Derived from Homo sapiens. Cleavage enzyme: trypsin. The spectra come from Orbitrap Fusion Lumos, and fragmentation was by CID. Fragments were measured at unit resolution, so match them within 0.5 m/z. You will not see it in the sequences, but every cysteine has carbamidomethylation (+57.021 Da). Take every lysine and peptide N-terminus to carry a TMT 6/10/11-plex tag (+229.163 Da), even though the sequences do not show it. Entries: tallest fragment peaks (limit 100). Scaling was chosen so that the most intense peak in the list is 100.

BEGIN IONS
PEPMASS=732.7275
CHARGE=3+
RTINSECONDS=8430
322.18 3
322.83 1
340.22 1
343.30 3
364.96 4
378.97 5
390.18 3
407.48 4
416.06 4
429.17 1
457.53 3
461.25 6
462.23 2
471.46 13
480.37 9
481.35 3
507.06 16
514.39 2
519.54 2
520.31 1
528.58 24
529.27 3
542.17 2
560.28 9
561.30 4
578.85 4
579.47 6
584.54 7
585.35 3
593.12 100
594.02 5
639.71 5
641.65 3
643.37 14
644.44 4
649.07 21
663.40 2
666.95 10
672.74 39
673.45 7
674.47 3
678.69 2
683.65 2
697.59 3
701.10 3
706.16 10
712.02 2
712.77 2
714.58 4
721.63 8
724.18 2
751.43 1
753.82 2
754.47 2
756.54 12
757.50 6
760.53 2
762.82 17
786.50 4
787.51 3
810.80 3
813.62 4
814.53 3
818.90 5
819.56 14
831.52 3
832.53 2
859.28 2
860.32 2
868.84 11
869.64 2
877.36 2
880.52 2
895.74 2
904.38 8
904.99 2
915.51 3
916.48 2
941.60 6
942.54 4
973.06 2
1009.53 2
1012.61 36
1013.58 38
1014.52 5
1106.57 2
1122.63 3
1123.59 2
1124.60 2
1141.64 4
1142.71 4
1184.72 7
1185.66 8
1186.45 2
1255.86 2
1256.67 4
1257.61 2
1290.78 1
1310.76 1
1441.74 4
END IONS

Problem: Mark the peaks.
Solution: 343.30 b1, 390.18 y3, 461.25 y4, 462.23 y4 M+1, 471.46 b6++, 480.37 b2, 481.35 b2 M+1, 507.06 y9++, 528.58 b7++, 560.28 y5, 561.30 y5 M+1, 593.12 b8++, 643.37 b3, 644.44 b3 M+1, 649.07 b15+++, 672.74 b16+++, 673.45 y6, 674.47 y6 M+1, 706.16 b10++, 756.54 b4, 757.50 b4 M+1, 762.82 b11++, 786.50 y7, 813.62 b5, 814.53 b5 M+1, 868.84 b13++, 904.38 b14++, 915.51 y8, 941.60 b6, 942.54 b6 M+1, 1012.61 y9, 1141.64 y10, 1184.72 b8

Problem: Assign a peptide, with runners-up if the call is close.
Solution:
1. IHYIGQNEPELLVAHAY, 99%

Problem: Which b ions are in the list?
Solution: b1, b2, b3, b4, b5, b6, b7, b8, b10, b11, b13, b14, b15 and b16.

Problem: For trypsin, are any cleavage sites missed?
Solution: No missed cleavages.

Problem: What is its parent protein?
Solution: Heme oxygenase 2 (HMOX2, P30519), residues 138 to 154.

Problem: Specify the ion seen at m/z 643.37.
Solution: The signal at m/z 643.37 corresponds to b3, namely the first 3 residues (IHY), charge 1+.